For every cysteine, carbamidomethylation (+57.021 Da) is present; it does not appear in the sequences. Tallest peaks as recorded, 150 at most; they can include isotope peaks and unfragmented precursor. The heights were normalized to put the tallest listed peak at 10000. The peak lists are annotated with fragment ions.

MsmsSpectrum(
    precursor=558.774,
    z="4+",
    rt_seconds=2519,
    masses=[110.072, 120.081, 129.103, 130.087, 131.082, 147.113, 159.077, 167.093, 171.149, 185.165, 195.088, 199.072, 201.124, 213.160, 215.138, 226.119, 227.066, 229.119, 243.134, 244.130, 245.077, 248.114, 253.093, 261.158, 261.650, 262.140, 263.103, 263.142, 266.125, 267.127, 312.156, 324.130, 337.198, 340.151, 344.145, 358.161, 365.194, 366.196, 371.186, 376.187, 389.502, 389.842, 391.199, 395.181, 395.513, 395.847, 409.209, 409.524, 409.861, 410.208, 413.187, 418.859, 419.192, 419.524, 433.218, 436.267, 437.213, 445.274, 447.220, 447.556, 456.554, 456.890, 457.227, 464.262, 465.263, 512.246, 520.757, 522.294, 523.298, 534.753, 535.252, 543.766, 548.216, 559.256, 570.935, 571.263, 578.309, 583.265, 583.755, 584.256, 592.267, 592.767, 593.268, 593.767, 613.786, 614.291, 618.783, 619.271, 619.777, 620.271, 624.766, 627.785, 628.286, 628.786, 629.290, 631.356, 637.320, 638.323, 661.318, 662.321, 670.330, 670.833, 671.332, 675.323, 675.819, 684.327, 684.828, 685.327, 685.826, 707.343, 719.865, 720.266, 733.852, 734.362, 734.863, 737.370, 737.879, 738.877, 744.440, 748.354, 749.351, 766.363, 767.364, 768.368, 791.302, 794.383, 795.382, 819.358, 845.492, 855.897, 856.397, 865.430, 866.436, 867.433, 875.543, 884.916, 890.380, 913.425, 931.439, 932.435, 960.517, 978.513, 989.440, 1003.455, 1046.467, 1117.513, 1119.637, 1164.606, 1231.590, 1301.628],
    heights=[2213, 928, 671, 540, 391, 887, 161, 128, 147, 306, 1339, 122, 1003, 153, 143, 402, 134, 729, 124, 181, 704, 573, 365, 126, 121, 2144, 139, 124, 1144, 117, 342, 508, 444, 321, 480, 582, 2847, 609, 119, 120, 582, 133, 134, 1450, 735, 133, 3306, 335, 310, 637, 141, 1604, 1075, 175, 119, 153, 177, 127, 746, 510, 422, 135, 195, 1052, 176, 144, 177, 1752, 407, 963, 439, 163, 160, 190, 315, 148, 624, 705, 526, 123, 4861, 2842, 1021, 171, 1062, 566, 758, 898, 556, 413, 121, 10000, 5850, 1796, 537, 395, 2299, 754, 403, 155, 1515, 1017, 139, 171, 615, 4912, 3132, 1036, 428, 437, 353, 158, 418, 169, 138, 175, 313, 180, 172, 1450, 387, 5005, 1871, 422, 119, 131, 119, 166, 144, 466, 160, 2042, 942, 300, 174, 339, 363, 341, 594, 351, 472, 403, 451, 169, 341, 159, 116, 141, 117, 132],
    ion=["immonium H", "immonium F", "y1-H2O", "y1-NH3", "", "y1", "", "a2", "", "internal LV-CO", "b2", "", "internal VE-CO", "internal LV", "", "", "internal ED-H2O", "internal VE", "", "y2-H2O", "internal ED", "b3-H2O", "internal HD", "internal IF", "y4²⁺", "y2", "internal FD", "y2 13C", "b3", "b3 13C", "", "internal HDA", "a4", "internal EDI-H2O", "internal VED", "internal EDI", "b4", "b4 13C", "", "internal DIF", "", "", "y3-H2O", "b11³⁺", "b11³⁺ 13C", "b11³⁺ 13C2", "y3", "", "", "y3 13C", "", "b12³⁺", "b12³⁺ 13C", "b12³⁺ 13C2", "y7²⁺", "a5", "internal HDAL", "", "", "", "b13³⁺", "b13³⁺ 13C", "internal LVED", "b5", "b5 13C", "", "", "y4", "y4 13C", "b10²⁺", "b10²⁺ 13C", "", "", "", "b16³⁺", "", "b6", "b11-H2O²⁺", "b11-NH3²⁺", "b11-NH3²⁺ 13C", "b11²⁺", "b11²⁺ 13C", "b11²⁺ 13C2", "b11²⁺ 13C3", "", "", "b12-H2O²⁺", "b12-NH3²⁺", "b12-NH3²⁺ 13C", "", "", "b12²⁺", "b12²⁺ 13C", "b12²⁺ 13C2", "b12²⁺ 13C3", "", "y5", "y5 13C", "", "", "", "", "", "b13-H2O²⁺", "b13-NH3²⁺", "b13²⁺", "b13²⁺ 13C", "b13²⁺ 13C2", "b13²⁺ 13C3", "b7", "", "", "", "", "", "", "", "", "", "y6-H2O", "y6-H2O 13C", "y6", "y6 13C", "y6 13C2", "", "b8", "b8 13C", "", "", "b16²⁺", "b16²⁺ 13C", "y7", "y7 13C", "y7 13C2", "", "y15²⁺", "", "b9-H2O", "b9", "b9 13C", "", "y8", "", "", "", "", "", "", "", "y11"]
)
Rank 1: HGAVVNESHHDALVEDIFDK, 0.99
Modified residues: none | Calculated monoisotopic mass: 2231.0607 Da | Bonds covered: 18 of 19 | Protein: Peptidyl-prolyl cis-trans isomerase FKBP14 (FKBP14, Q9NWM8) | Protein's organism: Homo sapiens | Observed mass: 2231.067 Da

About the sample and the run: Source species: Homo sapiens. Proteolysis was carried out with trypsin. Precursor fragmentation: HCD.